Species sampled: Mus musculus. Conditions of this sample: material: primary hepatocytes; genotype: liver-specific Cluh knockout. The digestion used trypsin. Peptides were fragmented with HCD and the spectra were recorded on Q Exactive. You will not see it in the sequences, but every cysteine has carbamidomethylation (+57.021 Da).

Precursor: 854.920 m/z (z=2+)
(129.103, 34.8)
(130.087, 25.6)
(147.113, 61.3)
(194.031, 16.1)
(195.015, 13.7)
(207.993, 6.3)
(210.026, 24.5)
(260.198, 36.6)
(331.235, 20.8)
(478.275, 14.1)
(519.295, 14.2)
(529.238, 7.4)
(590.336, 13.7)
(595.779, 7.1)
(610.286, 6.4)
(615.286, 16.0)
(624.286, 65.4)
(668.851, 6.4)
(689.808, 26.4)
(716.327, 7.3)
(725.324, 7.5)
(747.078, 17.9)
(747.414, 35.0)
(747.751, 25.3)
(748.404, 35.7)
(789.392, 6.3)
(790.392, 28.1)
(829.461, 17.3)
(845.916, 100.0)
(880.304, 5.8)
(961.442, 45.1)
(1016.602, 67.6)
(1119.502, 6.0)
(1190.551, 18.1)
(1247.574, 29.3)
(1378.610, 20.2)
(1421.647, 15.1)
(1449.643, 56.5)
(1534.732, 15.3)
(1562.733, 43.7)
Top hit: ENERFLGDSAAGMAIK [near certain, 99%]
Modified residues: none
Chemical formula: C72H117N21O25S
Calculated monoisotopic mass: 1707.8250 Da
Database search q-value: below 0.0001
Source protein: Hypoxia up-regulated protein 1 (Hyou1, Q9JKR6)
Position in protein: 76-91
Organism: Mus musculus
Annotated peaks: 147.113 = y1+ +K | 260.198 = y2+ +I | 331.235 = y3+ +A | 519.295 = y5+ +GM | 590.336 = y6+ +A | 748.404 = y8+ +SA | 668.851 = y13++ | 790.392 = y15++ +NE | 529.238 = b4+ | 789.392 = b6+ +FL | 961.442 = b8+ +GD | 1119.502 = b10+ +SA | 1190.551 = b11+ +A | 595.779 = b11++ | 1247.574 = b12+ +G | 624.286 = b12++ | 1378.610 = b13+ +M | 689.808 = b13++ | 1449.643 = b14+ +A | 725.324 = b14++ | 1562.733 = b15+ +I | 129.103 = y1-H2O+ | 130.087 = y1-NH3+ | 615.286 = b12-H2O++ | 716.327 = b14-H2O++ | 1421.647 = a14+ | 1534.732 = a15+ | 845.916 = precursor-H2O++